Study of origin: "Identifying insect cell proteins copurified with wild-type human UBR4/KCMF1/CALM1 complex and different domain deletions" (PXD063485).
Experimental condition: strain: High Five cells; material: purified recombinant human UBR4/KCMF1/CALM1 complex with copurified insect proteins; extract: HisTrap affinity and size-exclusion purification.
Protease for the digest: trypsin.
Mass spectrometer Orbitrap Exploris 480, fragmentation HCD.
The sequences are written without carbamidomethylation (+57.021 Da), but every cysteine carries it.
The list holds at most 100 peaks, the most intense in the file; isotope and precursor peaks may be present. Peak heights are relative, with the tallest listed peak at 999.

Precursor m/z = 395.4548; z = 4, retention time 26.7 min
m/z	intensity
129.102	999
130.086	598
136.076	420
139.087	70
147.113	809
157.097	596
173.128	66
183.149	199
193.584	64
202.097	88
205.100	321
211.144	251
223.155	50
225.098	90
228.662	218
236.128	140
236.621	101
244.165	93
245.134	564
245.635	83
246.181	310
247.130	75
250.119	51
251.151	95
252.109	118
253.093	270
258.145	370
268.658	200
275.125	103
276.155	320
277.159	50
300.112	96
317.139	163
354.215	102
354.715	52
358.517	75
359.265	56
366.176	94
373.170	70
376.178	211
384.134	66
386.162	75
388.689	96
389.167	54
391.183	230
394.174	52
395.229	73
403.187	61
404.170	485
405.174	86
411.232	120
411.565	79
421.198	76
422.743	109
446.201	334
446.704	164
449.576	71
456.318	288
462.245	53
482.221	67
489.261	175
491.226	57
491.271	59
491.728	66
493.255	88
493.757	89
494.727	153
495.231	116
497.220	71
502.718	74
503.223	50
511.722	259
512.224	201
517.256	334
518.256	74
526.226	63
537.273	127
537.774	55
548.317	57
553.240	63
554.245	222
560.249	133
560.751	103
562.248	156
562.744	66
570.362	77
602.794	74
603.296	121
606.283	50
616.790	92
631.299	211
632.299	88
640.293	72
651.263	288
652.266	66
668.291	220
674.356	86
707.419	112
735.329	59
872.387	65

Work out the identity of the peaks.
y1 (147.113), y2 (246.181), y3 (359.265), y4 (456.318), y4++ (228.662), y5 (570.362), y6 (707.419), y6++ (354.215), y7++ (422.743), y8++ (491.271), y10+++ (411.232), y11+++ (449.576), y12+++ (493.255), b6 (735.329), b7 (872.387), b9++ (562.248), y1-H2O (129.102), y1-NH3 (130.086), b9-H2O++ (553.240), a2 (205.100), int(DHL) (366.176), int(MDH) (384.134), int(HHN) (389.167), int(HNPL) (462.245), int(MDHL) (497.220), int(HHHN) (526.226), y6++ iso1 (354.715), y10+++ iso1 (411.565), b9++ iso1 (562.744)

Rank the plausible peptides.
TMDHLHHHNPLVK, very strong, 99%

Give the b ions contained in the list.
b6, b7 and b9.

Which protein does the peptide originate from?
Mediator of RNA polymerase II transcription subunit 13 (LOC113508655, A0A7E5X4W7), residues 1317 to 1329.